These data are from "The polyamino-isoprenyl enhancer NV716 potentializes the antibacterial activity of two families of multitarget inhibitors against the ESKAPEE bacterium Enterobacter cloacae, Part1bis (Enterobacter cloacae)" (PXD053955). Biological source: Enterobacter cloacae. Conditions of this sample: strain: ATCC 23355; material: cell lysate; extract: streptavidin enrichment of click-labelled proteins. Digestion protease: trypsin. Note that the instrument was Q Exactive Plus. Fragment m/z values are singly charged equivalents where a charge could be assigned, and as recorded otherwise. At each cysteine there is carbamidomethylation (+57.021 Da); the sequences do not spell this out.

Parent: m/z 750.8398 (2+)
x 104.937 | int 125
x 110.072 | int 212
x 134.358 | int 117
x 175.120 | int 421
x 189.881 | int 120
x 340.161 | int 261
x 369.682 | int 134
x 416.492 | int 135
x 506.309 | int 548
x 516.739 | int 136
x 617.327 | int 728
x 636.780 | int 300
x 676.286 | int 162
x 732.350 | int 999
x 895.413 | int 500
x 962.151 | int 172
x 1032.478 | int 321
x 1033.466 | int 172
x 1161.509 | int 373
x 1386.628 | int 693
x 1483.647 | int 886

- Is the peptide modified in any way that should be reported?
  The answer is yes: deamidation on N7.

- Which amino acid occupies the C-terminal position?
  The residue is arginine (R).

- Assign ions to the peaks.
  [(175.120, "y1 +R"), (617.327, "y5"), (732.350, "y6 +N(deam)"), (895.413, "y7 +Y"), (1032.478, "y8 +H"), (516.739, "y8++"), (1161.509, "y9 +E"), (1386.628, "y11 +PQ"), (340.161, "b3 +NPQ"), (636.780, "y10-NH3++"), (110.072, "imm. H")]

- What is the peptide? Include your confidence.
  NPQEHYN(deam)ELAER, 0.99

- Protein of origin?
  Phosphoglucomutase (TUM16652_25720, A0ABD0BV96), residues 428 to 439 (shared; other genes: 1).

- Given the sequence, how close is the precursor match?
  A theoretical m/z of 750.8393 puts the error at +0.6 ppm.

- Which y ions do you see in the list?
  y1, y5, y6, y7, y8, y9 and y11.

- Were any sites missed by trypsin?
  There are none.